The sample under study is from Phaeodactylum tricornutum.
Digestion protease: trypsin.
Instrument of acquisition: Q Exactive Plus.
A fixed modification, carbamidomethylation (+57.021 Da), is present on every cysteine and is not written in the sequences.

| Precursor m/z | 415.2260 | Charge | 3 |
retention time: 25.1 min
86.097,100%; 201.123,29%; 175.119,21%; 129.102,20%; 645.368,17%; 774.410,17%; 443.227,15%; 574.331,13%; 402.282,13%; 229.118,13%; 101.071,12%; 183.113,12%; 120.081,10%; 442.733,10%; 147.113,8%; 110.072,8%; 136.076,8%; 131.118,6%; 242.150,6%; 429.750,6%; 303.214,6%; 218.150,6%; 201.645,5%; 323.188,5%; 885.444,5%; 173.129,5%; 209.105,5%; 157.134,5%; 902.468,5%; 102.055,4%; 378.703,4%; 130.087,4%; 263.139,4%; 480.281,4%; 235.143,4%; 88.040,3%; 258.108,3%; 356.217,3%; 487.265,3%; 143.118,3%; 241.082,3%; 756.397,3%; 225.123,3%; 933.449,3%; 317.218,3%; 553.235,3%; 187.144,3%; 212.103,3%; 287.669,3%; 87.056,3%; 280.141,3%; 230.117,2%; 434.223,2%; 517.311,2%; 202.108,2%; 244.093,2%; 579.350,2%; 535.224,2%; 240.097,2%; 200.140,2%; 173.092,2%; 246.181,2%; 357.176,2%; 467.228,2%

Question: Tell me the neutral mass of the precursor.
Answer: The expression (m/z − 1.00728) × 3 evaluates to 1242.656 Da.

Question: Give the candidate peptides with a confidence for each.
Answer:
* LDLQEAGDVKR (almost certain, 99%)

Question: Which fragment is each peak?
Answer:
y1: 175.119
y2: 303.214
y3: 402.282
y3^2: 201.645
y4: 517.311
y5: 574.331
y5^2: 287.669
y6: 645.368
y6^2: 323.188
y7: 774.410
y8: 902.468
b2: 229.118
y7-H2O: 756.397
y7-H2O^2: 378.703
y8-NH3: 885.444
y8-H2O^2: 442.733
y8-NH3^2: 443.227
a2: 201.123
internal QE-H2O: 240.097
internal LQ: 242.150
internal AGD: 244.093
internal QE: 258.108
internal DLQ: 357.176
imm(L/I): 86.097
imm(D): 88.040
imm(Q): 101.071
imm(E): 102.055

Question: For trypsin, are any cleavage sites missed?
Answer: The peptide has 1, after K10.

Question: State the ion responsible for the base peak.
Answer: You are looking at imm(L/I) at m/z 86.097, which corresponds to the immonium ion of leucine or isoleucine.

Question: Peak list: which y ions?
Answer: y1, y2, y3, y4, y5, y6, y7 and y8.

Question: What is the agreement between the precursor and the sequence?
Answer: We calculate m/z 415.2262, so the error is -0.5 ppm.